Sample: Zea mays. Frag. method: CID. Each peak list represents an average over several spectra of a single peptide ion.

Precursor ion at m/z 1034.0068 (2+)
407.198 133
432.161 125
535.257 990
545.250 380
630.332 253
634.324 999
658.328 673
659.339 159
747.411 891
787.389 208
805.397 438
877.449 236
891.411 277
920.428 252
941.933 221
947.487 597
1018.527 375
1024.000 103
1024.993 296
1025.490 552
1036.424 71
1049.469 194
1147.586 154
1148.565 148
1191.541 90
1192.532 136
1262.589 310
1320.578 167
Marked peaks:
  407.198 y3 +TMR
  535.257 y4 +Q
  634.324 y5 +V
  747.411 y6 +I
  947.487 y8 +AE
  1018.527 y9 +A
  1262.589 y11 +DE
  891.411 y16 2+
  941.933 y17 2+ +T
  545.250 b6
  658.328 b7 +L
  805.397 b8 +F
  920.428 b9 +D
  1049.469 b10 +E
  1191.541 b12 +AA
  1320.578 b13 +E
  787.389 b8-H2O
  630.332 a7
  1024.993 prec-H2O 2+
  1025.490 prec-NH3 2+
  659.339 b7 isotope
Suggested sequence: ALTSN[Deamidated]GLFDEAAEIVQTMR
Est. probability: 99%
Not ruled out: none
Elemental formula: C88H143N23O32S | Monoisotopic mass: 2065.9990 Da | Intensity explained: 90% | Bonds covered: 13 of 18 | Order not shown by the fragments: A1-L2, S4-G6, T17-R19